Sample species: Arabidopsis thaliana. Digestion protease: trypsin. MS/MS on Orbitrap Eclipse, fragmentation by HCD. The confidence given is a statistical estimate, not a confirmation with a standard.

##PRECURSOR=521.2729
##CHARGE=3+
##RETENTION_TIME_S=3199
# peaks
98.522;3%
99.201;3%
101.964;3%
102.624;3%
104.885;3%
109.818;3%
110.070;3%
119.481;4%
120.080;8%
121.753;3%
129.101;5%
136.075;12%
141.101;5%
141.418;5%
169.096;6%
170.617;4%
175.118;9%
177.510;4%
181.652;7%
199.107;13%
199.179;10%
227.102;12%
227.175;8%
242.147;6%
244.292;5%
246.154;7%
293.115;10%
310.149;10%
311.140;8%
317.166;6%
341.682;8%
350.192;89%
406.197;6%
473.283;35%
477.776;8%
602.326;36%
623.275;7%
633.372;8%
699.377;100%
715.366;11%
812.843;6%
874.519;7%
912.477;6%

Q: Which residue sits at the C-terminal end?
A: Arginine, symbol R.

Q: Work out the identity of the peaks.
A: 175.118: y1, 246.154: y2, 473.283: y4, 602.326: y5, 699.377: y6, 350.192: y6²⁺, 912.477: y9, 227.175: b2, 341.682: y6-NH3²⁺, 199.179: a2, 199.107: internal PE-CO, 227.102: internal PE, 293.115: internal YE, 406.197: internal LYE, 136.075: immonium Y

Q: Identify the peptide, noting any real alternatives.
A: ILYEMGGVPENIAR
Confidence: 99%

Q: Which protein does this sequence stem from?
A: Large ribosomal subunit protein uL16c (rpl16, P56793), residues 102 to 115.

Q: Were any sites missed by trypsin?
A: No site was missed.

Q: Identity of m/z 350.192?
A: The peak at m/z 350.192 is the ion y6²⁺, which here means the last 6 residues (PENIAR), charge 2+.